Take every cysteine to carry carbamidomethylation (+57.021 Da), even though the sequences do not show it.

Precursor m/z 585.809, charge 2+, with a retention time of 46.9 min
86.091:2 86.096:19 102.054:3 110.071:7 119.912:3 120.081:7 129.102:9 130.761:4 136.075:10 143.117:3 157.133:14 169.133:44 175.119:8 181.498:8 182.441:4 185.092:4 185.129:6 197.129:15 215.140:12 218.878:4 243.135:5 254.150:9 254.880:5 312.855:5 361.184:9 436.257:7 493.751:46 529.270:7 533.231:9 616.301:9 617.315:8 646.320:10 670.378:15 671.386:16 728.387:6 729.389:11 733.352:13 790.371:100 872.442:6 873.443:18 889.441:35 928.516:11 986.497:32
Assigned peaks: y1 +R 175.119; y3 +EG 361.184; y5 +GD 533.231; y6 +L 646.320; y7 +S 733.352; y8 +G 790.371; y9 +V 889.441; y10 +P 986.497; y10^2 493.751; b2 +AL 185.129; a2 157.133; int(PV-CO) 169.133; int(PV) 197.129; int(PVG) 254.150; immonium L/I 86.096; immonium E 102.054
Peptide call: ALPVGSLGDEGR
Confidence: 99%
Could also be: none close
Modifications: none | Explained intensity: 64% | Backbone bonds with an ion: 8 of 11 | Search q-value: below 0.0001 | Organism: Toxoplasma gondii

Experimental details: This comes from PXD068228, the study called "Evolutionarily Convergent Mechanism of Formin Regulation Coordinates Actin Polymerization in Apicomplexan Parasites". The sample was obtained from Toxoplasma gondii ME49. Recorded for this sample: strain: ME49; extract: in-gel tryptic digest. Digest: trypsin. Note that the instrument was Orbitrap Eclipse.